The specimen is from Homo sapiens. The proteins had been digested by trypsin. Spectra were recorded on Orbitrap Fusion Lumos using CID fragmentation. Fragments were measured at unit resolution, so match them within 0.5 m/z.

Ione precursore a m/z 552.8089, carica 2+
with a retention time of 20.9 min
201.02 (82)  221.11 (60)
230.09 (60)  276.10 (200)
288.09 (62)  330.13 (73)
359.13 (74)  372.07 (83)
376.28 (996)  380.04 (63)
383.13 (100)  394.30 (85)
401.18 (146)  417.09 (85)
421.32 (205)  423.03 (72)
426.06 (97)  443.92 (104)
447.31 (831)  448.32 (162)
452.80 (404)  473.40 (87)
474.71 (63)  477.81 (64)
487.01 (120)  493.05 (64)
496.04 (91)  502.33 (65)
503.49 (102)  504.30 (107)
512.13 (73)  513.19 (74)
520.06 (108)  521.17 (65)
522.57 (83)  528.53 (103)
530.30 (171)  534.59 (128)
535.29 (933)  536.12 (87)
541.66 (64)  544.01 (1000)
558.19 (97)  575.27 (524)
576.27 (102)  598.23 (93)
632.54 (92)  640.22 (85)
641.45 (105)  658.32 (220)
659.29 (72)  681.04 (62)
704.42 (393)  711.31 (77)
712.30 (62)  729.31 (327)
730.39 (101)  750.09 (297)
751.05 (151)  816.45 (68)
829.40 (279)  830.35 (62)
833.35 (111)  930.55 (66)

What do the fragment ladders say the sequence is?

The uncharged mass of the precursor at m/z 552.8089 (2+) is 1103.603 Da.

y ladder (C-terminus first), start = water + proton (19.018):
y1 376.28: +357.26 = K(+229.16)
y2 447.31: +71.03 = A
y3 575.27: +127.96 = Q
y4 704.42: +129.15 = E
y5 833.35: +128.93 = E
Last y ion to MH+: 271.26 = a gap that could be D + R

Start at 1.007 (a proton) and follow the b series from the N-terminus:
b2 201.02: +200.01 = a gap that could be A + E, or L/I + S, or T + V
b4 401.18: +200.16 = a gap that could be A + E, or L/I + S, or T + V
b5 530.30: +129.12 = E
b6 658.32: +128.02 = Q
b7 729.31: +70.99 = A
From the final b ion to the full peptide (MH+, water subtracted): 357.29 = K(+229.16)

The complement of y 833.35 lies 71.25 from b 201.02: A

Partial sequence: <200.01>AEEQAK(+229.16).

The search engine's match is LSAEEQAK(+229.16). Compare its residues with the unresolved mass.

LS weighs 200.116, for the gap of 200.01.
The whole peptide comes to 1103.603 Da, against 1103.603 measured.

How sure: 0.99
Assigned peaks: [(201.02, "b2+"), (376.28, "y1+"), (383.13, "b4-H2O+"), (401.18, "b4+"), (447.31, "y2+"), (448.32, "y2+ isotope"), (452.80, "y6++"), (502.33, "a5+"), (513.19, "b5-NH3+"), (530.30, "b5+"), (544.01, "precursor-H2O++"), (575.27, "y3+"), (576.27, "y3+ isotope"), (640.22, "b6-H2O+"), (658.32, "b6+"), (659.29, "b6+ isotope"), (704.42, "y4+"), (711.31, "b7-H2O+"), (729.31, "b7+"), (730.39, "b7+ isotope"), (816.45, "y5-NH3+"), (833.35, "y5+")]